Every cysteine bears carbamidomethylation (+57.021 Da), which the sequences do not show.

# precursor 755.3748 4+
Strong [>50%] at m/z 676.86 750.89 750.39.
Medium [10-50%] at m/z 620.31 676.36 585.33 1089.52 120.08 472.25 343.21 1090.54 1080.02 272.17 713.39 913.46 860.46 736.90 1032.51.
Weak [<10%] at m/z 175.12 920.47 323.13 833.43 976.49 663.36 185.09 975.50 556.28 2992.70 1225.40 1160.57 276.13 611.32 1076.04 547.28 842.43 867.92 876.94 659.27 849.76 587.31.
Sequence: RQYALSGHPTQIFPSSSAGGDFQLEAPR isolated at M+1 (fairly confident, 90%)
PTMs: none
Calculated monoisotopic mass: 3016.4791 Da
Cleavages seen: 16 of 27
From protein: Zinc finger protein 169 (ZNF169, Q14929)
Location: 108-135
Order not fixed by the main ion series: R1-H8, P9-T10, P14-S15, A18-G19
Identified fragments: {"imm F": 120.08, "y1": 175.12, "int(PS)": 185.09, "y2": 272.17, "int(FQ)": 276.13, "y3": 343.21, "y4": 472.25, "b10-H2O 2+": 547.28, "b10 2+": 556.28, "y5": 585.33, "b11 2+": 620.31, "b12 2+": 676.86, "y6": 713.39, "b13 2+": 750.39, "b13 2+ isotope": 750.89, "b15-H2O 2+": 833.43, "b15 2+": 842.43, "y7": 860.46, "b16-H2O 2+": 876.94, "b8": 913.46, "y8": 975.50, "y9": 1032.51, "y11": 1160.57}

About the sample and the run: The sample was prepared from Homo sapiens. Peptides were fragmented with HCD.